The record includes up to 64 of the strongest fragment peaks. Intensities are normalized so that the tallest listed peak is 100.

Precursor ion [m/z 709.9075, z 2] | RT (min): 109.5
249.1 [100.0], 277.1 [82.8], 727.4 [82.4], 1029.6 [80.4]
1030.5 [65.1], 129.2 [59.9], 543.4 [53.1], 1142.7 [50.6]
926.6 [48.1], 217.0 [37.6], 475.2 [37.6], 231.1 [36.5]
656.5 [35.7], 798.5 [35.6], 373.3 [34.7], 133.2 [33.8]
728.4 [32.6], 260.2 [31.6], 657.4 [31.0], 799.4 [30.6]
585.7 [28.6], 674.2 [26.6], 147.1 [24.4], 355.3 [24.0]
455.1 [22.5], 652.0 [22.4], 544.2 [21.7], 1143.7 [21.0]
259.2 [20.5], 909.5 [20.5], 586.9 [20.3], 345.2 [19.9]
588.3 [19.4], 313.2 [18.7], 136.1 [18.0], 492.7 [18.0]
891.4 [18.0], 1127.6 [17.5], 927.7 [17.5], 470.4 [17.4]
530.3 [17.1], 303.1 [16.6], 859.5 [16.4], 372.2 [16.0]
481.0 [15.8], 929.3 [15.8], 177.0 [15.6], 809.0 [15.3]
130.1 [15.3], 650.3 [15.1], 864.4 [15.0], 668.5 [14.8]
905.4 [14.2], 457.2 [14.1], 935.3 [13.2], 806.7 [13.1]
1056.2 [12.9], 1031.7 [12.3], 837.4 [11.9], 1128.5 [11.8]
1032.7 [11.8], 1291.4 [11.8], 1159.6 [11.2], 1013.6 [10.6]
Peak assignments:
129.2  y1-H2O
147.1  y1
249.1  a2
259.2  b2-H2O
260.2  y2
277.1  b2
355.3  y3-H2O
372.2  b3-H2O
373.3  y3
475.2  b4-H2O
543.4  y5
656.5  y6
727.4  y7
728.4  y7 13C
798.5  y8
926.6  y9
927.7  y9 13C
1029.6  y10
1030.5  y10 13C
1142.7  y11
1143.7  y11 13C
1159.6  b11
Best candidate: EFLCQAALGLILK, 0.99
Molecular formula: C66H111N15O17S
Calculated monoisotopic mass: 1417.8003 Da
Precursor mass error: +0.1 ppm
Intensity explained: 55%
Bonds covered: 10 of 12
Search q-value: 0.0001
Species: Xenopus laevis
Observed mass: 1417.800 Da
Order not shown by the fragments: E1-F2, G9-L10

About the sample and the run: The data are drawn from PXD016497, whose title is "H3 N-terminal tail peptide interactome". Sampled organism(s): Xenopus laevis. Sample details: material: egg extract; extract: biotinylated H3.3 N-terminal tail peptide pull-down, streptavidin beads. Peptides were generated by digestion with trypsin. Precursors were fragmented using HCD; instrument: Orbitrap Fusion. Fragments were measured at unit resolution, so match them within 0.5 m/z.